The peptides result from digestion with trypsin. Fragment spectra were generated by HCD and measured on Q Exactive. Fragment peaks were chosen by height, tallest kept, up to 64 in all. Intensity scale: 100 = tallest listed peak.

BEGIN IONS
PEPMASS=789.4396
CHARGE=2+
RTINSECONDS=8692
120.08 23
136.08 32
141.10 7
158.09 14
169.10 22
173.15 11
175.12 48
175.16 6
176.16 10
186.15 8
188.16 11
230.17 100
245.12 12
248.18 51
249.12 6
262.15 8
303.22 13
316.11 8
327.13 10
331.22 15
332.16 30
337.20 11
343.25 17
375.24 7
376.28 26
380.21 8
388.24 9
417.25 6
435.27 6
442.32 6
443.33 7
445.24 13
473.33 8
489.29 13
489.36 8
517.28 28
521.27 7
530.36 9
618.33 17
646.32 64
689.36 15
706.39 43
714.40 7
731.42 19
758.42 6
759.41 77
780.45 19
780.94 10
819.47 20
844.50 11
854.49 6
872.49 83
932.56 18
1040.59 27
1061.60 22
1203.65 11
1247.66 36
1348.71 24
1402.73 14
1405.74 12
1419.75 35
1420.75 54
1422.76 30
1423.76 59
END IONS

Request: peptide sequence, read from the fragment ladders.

In neutral form, the 2+ precursor at m/z 789.4396 has a mass of 1576.865 Da.

y series from the C-terminal end, starting value H2O + H+ (19.018):
y1 175.12: +156.10 = R
y2 262.15: +87.03 = S
y3 375.24: +113.09 = L/I
y(n) 706.39: +331.15 = a gap, not read here
y(n) 819.47: +113.08 = L/I
y(n) 932.56: +113.09 = L/I
y(n) 1061.60: +129.04 = E
y(n) 1247.66: +186.06 = a mass that would fit W, or A + D, or E + G
From the last y ion to the intact peptide (MH+): 330.21 = T with the terminal +229.16

b ions: N-terminus first, starting mass one proton (1.007):
b1 331.22: +330.21 = T with the terminal +229.16
b2 388.24: +57.02 = G
b3 517.28: +129.04 = E
b4 646.32: +129.04 = E
b5 759.41: +113.09 = L/I
b6 872.49: +113.08 = L/I
b8 1040.59: +168.10 = a mass that would fit A + P
b9 1203.65: +163.06 = Y
Subtract the last b ion from the whole peptide (MH+, less water): 356.21 = a gap, not read here

Combined: [+229.1629]-TGEELL[168.10]YLSR. These steps give only the mass of each gap. I and L are not distinguished.

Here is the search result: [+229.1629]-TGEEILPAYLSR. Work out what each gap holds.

The gap of 168.10 is PA, calculated 168.090.
Whole peptide: calculated 1576.866 Da, measured 1576.865.

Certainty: 99%
What each peak is: cleaved tag 230.17, b6 872.49, b5 759.41, b4 646.32, y1 175.12, y6 706.39, y11 1247.66, imm. Y 136.08, PAY internal 332.16, b3 517.28, b8 1040.59, y9 1061.60, PA internal 169.10, y7 819.47, a5 731.42, y8 932.56, a4 618.33, b1 331.22, y6-NH3 689.36, y1-NH3 158.09, a3 489.29, a1 303.22, LPAY internal 445.24, y2-NH3 245.12, a6 844.50, b9 1203.65, b2 388.24, y2 262.15, GEE internal 316.11, PA-CO internal 141.10, y3 375.24, y4-NH3 521.27, b6-H2O 854.49